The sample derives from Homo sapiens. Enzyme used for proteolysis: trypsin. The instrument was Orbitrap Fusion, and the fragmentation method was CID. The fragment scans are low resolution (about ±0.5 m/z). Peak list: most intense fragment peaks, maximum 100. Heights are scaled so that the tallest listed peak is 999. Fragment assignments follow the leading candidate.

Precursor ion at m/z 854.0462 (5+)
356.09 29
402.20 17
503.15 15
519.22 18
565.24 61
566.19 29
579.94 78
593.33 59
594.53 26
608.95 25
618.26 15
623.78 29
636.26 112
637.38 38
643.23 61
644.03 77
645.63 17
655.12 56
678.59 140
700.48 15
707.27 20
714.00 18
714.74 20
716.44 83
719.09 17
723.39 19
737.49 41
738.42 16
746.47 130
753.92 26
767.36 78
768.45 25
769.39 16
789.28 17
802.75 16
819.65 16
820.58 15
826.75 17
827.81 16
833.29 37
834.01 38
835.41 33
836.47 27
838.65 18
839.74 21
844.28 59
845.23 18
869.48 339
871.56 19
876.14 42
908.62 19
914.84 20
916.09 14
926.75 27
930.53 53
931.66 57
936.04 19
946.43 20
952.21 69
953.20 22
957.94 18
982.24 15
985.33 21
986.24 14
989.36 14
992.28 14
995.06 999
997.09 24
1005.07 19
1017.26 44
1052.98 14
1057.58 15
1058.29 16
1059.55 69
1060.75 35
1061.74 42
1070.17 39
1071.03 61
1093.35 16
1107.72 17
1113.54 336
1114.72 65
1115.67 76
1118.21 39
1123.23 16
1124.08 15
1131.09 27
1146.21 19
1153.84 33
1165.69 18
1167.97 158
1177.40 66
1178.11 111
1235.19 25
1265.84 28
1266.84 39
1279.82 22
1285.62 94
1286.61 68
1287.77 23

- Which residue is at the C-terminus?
  Arginine (R)

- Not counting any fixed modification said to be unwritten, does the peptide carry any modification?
  Yes, it is modified: a TMT 6/10/11-plex tag on the N-terminus, carbamidomethylation on C2 and carbamidomethylation on C20.

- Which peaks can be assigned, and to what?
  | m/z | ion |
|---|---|
| 565.24 | y4 |
| 636.26 | y5 |
| 767.36 | y6 |
| 930.53 | y7 |
| 1059.55 | y8 |
| 1285.62 | y10 |
| 1265.84 | y21++ |
| 737.49 | b4 |
| 869.48 | b14++ |
| 678.59 | b17+++ |
| 716.44 | b18+++ |
| 566.19 | y4 M+1 |
| 637.38 | y5 M+1 |
| 738.42 | b4 M+1 |
| 768.45 | y6 M+1 |
| 1286.61 | y10 M+1 |

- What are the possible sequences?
  (+229.16)-LC(+57.02)PHPLLRPPPSAAPQAILC(+57.02)HPSLQPEEYMAYVQR
Certainty: almost certain
Alternative assignments: none

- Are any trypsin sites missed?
  No missed sites.